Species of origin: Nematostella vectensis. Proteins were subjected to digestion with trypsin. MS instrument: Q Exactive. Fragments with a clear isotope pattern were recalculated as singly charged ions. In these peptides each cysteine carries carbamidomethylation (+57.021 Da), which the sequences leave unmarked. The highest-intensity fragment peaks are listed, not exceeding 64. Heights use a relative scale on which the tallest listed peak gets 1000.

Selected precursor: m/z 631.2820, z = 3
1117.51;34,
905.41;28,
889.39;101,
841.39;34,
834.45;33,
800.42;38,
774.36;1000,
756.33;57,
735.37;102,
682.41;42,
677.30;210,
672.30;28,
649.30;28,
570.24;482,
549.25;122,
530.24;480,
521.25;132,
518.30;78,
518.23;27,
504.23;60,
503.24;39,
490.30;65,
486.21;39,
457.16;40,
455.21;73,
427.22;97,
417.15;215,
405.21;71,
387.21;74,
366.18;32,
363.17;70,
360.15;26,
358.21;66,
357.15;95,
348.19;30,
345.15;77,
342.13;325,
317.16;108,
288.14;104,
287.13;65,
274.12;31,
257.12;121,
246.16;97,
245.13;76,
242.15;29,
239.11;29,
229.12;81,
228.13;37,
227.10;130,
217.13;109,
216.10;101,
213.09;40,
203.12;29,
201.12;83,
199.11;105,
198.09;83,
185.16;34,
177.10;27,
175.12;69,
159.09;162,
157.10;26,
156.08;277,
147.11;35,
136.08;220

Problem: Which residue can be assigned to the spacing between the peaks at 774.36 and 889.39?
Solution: The residue matching the gap of 115.03 is aspartate (D), residue mass 115.03.

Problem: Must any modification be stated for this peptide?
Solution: Nope.

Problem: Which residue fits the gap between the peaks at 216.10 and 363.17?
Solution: The gap is 147.07, which matches phenylalanine (F), residue mass 147.07.

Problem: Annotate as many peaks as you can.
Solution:
ion	m/z
y6	774.36
internal-PEDID	570.24
y4	530.24
internal-PED	342.13
y1	156.08
y3	417.15
y5	677.30
Imm-W	159.09
a5	521.25
internal-PE	227.10
b5	549.25
y2	257.12
internal-PF-28	217.13
internal-PE-28	199.11
b3	216.10
y7	889.39
internal-DI-28	201.12
b3-18	198.09
internal-DI	229.12
b4-18	345.15
internal-PF	245.13
internal-PEDI	455.21
b4	363.17
internal-PFL	358.21
y12-18^2	756.33
internal-DP	213.09
y9	1117.51
internal-LC	274.12
y2-18	239.11
y11^2	672.30
internal-DPF	360.15

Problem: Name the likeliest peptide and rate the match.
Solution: GGTFWPEDIDPFLCTH - high, 99%

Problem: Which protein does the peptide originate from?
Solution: GH18 domain-containing protein (NEMVEDRAFT_v1g107265, A7S773), residues 37 to 52; number of other genes with the same peptide: 1.